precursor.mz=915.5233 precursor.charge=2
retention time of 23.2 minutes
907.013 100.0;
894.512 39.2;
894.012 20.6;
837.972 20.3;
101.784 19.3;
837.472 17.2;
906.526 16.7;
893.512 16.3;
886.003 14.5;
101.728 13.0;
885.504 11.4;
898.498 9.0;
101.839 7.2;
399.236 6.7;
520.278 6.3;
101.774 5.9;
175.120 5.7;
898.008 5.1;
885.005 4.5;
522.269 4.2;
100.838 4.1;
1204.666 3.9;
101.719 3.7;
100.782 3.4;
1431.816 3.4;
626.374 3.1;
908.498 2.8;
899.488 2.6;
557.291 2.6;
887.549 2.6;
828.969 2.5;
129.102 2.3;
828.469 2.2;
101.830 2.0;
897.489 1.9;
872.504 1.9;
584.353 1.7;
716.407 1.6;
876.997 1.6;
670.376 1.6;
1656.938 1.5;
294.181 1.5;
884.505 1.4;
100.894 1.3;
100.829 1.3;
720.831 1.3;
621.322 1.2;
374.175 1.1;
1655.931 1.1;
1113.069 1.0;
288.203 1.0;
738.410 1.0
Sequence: RIEARPTAAALYGTALR
ID confidence: 0.90
Elemental formula: C80H136N26O23; Precursor error: +2.7 ppm; Intensity explained: 46%; Protein: oxoglutarate dehydrogenase (succinyl-transferring) (Amuc_1693, B2UM67); Location: 460-476; Species: Akkermansia muciniphila; Measured neutral mass: 1829.032 Da; Order taken from the database: I2-E3, A4-R5, P6-A15
Ion assignments:
907.013 100.0 <parent-17^2>;
894.512 39.2 <?>;
894.012 20.6 <?>;
837.972 20.3 <y16^2 isotope>;
101.784 19.3 <?>;
837.472 17.2 <y16^2>;
906.526 16.7 <parent-18^2>;
893.512 16.3 <?>;
886.003 14.5 <?>;
101.728 13.0 <?>;
885.504 11.4 <?>;
898.498 9.0 <?>;
101.839 7.2 <?>;
399.236 6.7 <b3>;
520.278 6.3 <?>;
101.774 5.9 <?>;
175.120 5.7 <y1>;
898.008 5.1 <?>;
885.005 4.5 <?>;
522.269 4.2 <?>;
100.838 4.1 <?>;
1204.666 3.9 <y12>;
101.719 3.7 <?>;
100.782 3.4 <?>;
1431.816 3.4 <y14>;
626.374 3.1 <b5>;
908.498 2.8 <?>;
899.488 2.6 <?>;
557.291 2.6 <?>;
887.549 2.6 <?>;
828.969 2.5 <b16^2 isotope>;
129.102 2.3 <?>;
828.469 2.2 <b16^2>;
101.830 2.0 <?>;
897.489 1.9 <?>;
872.504 1.9 <?>;
584.353 1.7 <?>;
716.407 1.6 <y14^2>;
876.997 1.6 <?>;
670.376 1.6 <?>;
1656.938 1.5 <b16 isotope>;
294.181 1.5 <?>;
884.505 1.4 <?>;
100.894 1.3 <?>;
100.829 1.3 <?>;
720.831 1.3 <?>;
621.322 1.2 <?>;
374.175 1.1 <?>;
1655.931 1.1 <b16>;
1113.069 1.0 <?>;
288.203 1.0 <y2>;
738.410 1.0 <?>

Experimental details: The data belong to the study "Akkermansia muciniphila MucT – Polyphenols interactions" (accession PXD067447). The sample material stems from Akkermansia muciniphila ATCC BAA-835. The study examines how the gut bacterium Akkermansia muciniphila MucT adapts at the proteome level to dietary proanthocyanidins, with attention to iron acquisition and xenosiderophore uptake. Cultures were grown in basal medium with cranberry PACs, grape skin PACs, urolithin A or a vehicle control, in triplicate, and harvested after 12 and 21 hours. Conditions of this sample: strain: MucT (ATCC BAA-835); material: cells; medium: basal medium; treatment: vehicle control; time: 21 h. Proteins were digested with trypsin. How were the spectra acquired? On Orbitrap Exploris 480, using HCD.